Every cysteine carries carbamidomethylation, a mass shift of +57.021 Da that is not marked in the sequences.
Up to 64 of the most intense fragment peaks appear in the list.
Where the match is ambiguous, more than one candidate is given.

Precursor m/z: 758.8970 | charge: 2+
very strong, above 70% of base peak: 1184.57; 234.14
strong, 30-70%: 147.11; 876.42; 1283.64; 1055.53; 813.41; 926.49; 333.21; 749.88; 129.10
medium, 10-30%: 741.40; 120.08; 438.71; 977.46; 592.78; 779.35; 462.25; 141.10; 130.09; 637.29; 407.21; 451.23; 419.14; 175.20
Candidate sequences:
1) RDELEGILEEVSK	99%
Formula: C64H109N17O25; Calculated monoisotopic mass: 1515.7781 Da; Precursor error: +0.9 ppm; Matched intensity: 67%; Backbone bonds with an ion: 6 of 12; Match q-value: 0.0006; From protein: Non-muscle myosin heavy chain II (nmy-2, Q22869); Location: 927-939; Precursor neutral mass: 1515.779 Da; Order taken from the database: R1-I7
Explained peaks: 129.10 y1-H2O, 130.09 y1-NH3, 147.11 y1, 234.14 y2, 333.21 y3, 407.21 b7++, 462.25 y4, 749.88 prec-H2O++, 813.41 b7, 926.49 b8, 1055.53 b9, 1184.57 b10, 1283.64 b11

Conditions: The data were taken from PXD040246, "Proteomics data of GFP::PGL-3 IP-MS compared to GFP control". Sampled organism(s): Caenorhabditis elegans. Experimental condition: material: embryos; treatment: heat stress (26 °C); extract: GFP-Trap immunoprecipitation. Enzymatic digestion was performed using trypsin. Instrument: Orbitrap Exploris 480 (fragmentation by HCD).